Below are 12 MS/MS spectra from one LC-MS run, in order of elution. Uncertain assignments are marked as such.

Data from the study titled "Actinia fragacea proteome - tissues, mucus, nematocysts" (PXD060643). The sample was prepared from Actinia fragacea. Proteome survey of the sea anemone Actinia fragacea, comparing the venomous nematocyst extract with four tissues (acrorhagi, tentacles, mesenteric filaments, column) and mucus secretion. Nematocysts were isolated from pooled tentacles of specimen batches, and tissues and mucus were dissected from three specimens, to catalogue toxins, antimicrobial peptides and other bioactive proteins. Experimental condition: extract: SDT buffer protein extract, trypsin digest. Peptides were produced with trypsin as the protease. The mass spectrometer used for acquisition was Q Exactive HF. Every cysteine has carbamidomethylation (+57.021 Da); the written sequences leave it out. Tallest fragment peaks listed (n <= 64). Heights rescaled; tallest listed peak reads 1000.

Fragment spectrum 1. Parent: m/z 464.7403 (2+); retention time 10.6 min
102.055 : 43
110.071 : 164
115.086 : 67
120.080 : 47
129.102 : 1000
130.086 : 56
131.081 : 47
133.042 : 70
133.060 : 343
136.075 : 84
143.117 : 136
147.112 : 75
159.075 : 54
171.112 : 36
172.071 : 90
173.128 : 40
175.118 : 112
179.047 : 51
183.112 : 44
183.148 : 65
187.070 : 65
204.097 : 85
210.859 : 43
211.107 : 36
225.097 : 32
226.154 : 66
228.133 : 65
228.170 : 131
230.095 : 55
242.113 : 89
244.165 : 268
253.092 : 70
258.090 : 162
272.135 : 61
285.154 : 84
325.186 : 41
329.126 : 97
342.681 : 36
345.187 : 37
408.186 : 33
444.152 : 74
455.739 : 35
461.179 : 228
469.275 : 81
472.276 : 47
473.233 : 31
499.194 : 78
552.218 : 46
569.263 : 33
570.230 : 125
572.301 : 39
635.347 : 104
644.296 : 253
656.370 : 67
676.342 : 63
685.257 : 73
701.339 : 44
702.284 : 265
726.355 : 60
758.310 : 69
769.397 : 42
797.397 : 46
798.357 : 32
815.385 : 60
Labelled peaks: 102.06 Imm-E, 129.10 y1-H2O, 130.09 y1-NH3, 147.11 y1, 211.11 b2-NH3, 226.15 y2-H2O, 228.13 b2, 244.17 y2, 473.23 y4, 572.30 y5, 701.34 y6, 798.36 y7-NH3, 815.39 y7
Peptide candidates:
- LNEVNDPK: strong, 90%
Chemical formula: C39H65N11O15
Protein match: Serine/threonine-protein kinase 31-like (LOC116298377, A0A6P8I296)
Precursor neutral mass: 927.466 Da
Residues the ladder does not order: N5-D6

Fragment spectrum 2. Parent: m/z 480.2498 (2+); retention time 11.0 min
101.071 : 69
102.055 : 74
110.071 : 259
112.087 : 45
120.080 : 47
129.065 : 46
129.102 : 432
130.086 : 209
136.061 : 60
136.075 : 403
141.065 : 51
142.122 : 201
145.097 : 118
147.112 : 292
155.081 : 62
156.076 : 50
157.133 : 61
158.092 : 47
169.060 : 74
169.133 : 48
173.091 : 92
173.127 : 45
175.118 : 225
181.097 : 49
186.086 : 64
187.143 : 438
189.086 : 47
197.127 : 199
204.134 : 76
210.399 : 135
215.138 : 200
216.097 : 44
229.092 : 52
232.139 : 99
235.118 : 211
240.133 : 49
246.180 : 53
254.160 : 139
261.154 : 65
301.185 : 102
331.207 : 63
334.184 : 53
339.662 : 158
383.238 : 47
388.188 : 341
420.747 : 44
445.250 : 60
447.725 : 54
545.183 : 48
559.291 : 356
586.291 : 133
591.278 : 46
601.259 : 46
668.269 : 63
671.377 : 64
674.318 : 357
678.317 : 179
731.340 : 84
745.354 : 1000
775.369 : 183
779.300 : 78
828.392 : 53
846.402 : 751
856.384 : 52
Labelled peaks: 112.09 Imm-R-NH3, 145.10 TA-CO internal, 155.08 TA-H2O internal, 158.09 y1-NH3, 173.09 TA internal, 175.12 y1, 187.14 a2, 197.13 b2-H2O, 215.14 b2, 229.09 NN internal, 232.14 y2, 331.21 y3, 445.25 y4, 559.29 y5, 674.32 y6, 745.35 y7, 828.39 y8-H2O, 846.40 y8
Peptide candidates:
- ITADNNVGR: very strong, 99%
Chemical formula: C38H66N14O15
Protein match: Eukaryotic translation initiation factor 3 subunit F (LOC116301758, A0A6P8IJ43)
Precursor neutral mass: 958.485 Da
Residues the ladder does not order: none

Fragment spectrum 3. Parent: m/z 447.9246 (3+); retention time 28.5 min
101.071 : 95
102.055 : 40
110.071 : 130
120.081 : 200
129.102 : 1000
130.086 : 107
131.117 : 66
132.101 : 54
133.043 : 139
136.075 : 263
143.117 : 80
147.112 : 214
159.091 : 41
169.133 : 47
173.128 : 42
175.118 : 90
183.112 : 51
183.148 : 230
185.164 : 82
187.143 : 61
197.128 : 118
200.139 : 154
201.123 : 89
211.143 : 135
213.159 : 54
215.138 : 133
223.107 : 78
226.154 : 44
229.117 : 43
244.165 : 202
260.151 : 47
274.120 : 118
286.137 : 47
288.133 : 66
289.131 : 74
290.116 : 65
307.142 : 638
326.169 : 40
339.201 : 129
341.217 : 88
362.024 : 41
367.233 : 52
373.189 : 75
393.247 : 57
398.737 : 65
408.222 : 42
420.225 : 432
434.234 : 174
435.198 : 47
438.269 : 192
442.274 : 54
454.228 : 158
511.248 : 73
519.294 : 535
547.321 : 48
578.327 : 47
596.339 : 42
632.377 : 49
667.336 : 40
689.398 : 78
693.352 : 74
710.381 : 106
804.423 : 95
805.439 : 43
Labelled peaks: no assignments
Peptide candidates: no reliable match
Precursor neutral mass: 1340.752 Da

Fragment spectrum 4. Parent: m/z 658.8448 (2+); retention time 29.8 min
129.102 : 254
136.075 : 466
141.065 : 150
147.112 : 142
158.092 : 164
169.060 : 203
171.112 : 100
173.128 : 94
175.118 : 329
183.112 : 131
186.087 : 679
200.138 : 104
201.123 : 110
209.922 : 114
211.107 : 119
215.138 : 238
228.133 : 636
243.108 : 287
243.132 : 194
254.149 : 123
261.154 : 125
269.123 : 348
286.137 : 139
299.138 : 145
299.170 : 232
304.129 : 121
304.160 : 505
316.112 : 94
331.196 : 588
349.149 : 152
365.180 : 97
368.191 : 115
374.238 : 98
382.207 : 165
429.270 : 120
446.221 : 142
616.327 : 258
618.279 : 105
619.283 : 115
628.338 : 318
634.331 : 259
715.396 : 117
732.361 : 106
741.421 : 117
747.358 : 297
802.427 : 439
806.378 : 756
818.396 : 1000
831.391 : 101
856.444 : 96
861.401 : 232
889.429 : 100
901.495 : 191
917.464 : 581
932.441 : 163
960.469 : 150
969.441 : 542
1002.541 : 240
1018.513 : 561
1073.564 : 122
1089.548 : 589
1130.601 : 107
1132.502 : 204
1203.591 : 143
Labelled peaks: no assignments
Peptide candidates: no confident match
Precursor neutral mass: 1315.675 Da
Some peaks fit a peptide that may have been co-isolated: ANYYGDVCTVR, 2+, precursor 659.30. Ions: 175.12 y1, 186.09 b2, 349.15 b3, 634.33 y5, 806.38 y7, 969.44 y8, 1132.50 y9

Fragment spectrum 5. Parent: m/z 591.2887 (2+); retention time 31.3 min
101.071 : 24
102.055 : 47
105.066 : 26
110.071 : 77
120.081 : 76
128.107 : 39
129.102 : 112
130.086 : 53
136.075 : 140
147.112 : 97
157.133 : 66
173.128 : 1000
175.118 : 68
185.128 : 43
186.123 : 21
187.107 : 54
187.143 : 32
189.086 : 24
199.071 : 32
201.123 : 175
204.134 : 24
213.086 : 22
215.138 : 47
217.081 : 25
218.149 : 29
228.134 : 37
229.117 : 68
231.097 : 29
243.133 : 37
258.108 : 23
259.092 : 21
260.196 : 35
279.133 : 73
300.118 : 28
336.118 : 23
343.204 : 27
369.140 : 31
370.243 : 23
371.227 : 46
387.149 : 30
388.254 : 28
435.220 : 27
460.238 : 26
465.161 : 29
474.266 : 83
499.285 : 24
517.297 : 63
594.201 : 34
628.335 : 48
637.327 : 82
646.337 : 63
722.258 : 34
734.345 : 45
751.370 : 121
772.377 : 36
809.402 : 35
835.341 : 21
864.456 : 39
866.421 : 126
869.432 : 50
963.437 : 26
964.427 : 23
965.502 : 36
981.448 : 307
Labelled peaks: 101.07 Imm-Q, 102.06 Imm-E, 129.10 y1-H2O, 130.09 y1-NH3, 136.08 Imm-Y, 147.11 y1, 173.13 a2, 201.12 b2, 229.12 ID internal, 231.10 EE-CO internal, 258.11 EQ internal, 259.09 EE internal, 260.20 y2, 336.12 DGY internal, 369.14 EEQ-H2O internal, 370.24 y3-H2O, 371.23 y3-NH3, 387.15 EEQ internal, 388.25 y3, 465.16 DGYE internal, 499.29 y4-H2O, 517.30 y4, 646.34 y5, 809.40 y6, 866.42 y7, 963.44 y8-H2O, 964.43 y8-NH3, 981.45 y8
Peptide candidates:
- SIDGYEEQLK: very strong, 99%
Chemical formula: C51H80N12O20
Protein match: cAMP-dependent protein kinase type II regulatory subunit (LOC116305393, A0A6P8IVX7)
Precursor neutral mass: 1180.563 Da
Residues the ladder does not order: S1-I2

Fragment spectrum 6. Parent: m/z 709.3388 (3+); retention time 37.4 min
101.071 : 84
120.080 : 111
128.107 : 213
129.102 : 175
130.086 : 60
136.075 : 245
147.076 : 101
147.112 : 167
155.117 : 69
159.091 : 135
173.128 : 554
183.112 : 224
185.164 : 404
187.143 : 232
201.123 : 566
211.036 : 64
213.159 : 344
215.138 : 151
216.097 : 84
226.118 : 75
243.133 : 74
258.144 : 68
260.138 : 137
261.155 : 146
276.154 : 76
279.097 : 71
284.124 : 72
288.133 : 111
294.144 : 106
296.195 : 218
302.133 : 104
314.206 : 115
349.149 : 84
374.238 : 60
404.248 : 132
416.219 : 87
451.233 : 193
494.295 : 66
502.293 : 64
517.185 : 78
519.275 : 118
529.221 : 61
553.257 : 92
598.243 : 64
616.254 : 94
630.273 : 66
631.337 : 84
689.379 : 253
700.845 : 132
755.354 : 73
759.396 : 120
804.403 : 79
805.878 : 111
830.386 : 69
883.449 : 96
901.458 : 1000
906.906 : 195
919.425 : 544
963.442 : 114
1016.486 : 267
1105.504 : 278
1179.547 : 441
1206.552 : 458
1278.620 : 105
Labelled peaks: no assignments
Peptide candidates: unknown
Precursor neutral mass: 2124.995 Da

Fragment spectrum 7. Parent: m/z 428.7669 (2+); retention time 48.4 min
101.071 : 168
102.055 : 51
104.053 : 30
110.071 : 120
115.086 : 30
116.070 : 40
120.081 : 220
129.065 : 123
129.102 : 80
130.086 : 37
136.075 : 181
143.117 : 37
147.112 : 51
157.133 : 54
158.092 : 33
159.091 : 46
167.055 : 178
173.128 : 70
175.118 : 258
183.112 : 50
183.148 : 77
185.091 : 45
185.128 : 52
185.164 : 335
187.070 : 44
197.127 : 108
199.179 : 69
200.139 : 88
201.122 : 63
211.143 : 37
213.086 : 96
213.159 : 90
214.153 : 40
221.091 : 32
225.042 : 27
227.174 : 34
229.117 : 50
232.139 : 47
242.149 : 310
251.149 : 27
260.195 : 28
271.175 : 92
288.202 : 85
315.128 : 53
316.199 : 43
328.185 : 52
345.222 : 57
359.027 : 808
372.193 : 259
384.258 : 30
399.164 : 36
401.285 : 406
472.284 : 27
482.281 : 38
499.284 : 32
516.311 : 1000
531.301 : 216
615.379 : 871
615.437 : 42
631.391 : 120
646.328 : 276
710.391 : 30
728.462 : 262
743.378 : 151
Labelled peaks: 101.07 a2, 129.07 b2, 157.13 AL-CO internal, 158.09 y1-NH3, 175.12 y1, 185.13 AL internal, 185.16 LV-CO internal, 199.18 IL-CO internal, 201.12 DI-CO internal, 213.16 LV internal, 214.15 a3, 227.17 IL internal, 229.12 DI internal, 242.15 b3, 271.18 y2-NH3, 288.20 y2, 328.19 LVD internal, 384.26 y3-NH3, 401.29 y3, 499.28 y4-NH3, 516.31 y4, 615.38 y5, 728.46 y6
Peptide candidates:
- GALVDILR: very strong, 98%
Chemical formula: C38H69N11O11
Protein match: CLIP-associating protein 1-like isoform X1 (LOC116301810, A0A6P8IK23)
Precursor neutral mass: 855.519 Da
Residues the ladder does not order: G1-A2

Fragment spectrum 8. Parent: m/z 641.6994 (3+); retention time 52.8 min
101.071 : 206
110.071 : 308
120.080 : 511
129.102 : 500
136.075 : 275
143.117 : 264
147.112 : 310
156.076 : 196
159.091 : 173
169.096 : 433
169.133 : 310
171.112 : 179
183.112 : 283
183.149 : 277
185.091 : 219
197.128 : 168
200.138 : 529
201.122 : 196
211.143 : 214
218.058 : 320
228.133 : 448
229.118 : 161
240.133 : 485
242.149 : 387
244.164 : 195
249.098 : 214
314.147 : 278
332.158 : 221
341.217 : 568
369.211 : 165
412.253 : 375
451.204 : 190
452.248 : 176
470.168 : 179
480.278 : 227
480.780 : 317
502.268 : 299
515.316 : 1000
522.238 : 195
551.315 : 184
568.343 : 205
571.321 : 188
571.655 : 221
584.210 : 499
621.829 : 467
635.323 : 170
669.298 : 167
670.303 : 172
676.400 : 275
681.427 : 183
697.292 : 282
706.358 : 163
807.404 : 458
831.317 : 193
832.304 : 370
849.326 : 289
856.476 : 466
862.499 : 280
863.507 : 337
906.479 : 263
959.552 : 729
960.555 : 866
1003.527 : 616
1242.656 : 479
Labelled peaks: no assignments
Peptide candidates: no confident match
Precursor neutral mass: 1922.076 Da

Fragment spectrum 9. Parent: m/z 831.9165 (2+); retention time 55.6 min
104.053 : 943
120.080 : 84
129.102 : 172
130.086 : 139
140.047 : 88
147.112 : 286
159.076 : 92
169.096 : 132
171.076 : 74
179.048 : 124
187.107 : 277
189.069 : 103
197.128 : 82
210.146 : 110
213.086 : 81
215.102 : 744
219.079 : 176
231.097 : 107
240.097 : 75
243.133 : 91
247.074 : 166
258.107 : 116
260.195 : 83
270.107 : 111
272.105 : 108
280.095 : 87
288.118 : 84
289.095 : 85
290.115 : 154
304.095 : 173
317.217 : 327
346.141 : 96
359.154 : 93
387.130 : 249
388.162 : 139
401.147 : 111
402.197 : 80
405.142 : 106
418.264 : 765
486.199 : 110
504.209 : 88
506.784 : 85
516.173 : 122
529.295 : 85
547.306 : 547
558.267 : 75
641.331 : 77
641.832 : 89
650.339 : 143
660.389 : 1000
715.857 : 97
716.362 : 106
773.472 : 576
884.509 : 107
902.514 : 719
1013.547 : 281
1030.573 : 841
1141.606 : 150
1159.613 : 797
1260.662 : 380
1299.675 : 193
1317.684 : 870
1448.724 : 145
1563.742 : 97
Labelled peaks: no assignments
Peptide candidates: no confident match
Precursor neutral mass: 1661.818 Da

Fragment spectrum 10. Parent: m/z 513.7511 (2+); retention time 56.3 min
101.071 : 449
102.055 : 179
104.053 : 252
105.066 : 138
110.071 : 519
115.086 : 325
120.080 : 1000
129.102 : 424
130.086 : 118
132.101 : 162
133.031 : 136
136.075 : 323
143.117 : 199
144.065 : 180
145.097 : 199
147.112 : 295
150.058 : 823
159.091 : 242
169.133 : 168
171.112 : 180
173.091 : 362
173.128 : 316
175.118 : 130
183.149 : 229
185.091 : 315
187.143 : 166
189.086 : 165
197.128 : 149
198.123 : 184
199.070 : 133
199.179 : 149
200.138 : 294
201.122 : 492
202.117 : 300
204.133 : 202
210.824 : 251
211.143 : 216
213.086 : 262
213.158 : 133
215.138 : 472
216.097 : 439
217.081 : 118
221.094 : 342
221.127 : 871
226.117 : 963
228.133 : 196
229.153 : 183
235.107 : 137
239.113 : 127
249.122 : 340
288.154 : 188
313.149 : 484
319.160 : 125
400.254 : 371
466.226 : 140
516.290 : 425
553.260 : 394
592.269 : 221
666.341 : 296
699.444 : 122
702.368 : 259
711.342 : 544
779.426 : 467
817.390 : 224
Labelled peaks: 120.08 Imm-F, 129.10 y1-H2O, 130.09 y1-NH3, 147.11 y1, 173.13 a2, 201.12 b2, 204.13 y2, 319.16 y3, 466.23 y4, 666.34 y6
Peptide candidates:
- LSCVTFDGK: strong, 90%
Chemical formula: C44H71N11O15S
Protein match: Kelch-like protein diablo (LOC116298565, A0A6P8I6H8)
Precursor neutral mass: 1025.488 Da
Residues the ladder does not order: L1-S2, V4-T5

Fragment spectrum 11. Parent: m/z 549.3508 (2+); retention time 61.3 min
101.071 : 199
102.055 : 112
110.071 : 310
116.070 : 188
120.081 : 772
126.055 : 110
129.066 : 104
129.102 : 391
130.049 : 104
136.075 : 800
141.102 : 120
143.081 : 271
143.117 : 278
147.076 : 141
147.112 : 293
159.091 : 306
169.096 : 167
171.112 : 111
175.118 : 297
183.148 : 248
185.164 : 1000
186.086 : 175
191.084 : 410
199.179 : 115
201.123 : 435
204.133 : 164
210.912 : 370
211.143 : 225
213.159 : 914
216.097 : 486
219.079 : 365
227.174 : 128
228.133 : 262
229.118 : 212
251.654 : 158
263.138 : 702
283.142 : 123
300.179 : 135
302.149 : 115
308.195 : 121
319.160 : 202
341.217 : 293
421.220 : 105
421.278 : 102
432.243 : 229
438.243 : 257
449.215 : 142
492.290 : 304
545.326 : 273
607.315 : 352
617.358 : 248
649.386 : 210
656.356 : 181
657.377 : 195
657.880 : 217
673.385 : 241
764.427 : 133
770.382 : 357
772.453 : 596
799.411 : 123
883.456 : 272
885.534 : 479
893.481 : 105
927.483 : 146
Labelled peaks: no assignments
Peptide candidates: no peptide assigned
Precursor neutral mass: 1096.687 Da

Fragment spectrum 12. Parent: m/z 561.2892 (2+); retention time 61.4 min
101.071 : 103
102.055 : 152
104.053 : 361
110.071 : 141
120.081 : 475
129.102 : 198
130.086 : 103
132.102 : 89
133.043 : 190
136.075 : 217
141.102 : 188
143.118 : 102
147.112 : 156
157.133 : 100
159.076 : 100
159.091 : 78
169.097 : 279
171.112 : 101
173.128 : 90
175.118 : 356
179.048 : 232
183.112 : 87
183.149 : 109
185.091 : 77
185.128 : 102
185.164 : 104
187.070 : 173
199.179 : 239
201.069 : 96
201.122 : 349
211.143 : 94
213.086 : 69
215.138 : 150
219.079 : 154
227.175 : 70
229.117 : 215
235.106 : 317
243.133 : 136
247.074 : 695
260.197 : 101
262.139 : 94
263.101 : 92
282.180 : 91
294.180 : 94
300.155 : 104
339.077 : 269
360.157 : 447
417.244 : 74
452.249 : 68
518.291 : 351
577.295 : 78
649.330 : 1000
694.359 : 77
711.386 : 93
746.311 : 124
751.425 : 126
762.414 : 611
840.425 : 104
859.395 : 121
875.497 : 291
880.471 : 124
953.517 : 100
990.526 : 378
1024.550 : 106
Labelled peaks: 102.06 Imm-E, 104.05 Imm-M, 175.12 y1, 219.08 a2, 247.07 b2, 360.16 b3, 417.24 y3, 518.29 y4, 649.33 y5, 762.41 y6, 875.50 y7, 990.53 y8
Peptide candidates:
- MDLLMTLER: very strong, 99%
Chemical formula: C47H84N12O15S2
Protein match: Sperm flagellar protein 2-like (LOC116297120, A0A6P8I0A0)
Precursor neutral mass: 1120.564 Da
Residues the ladder does not order: L7-E8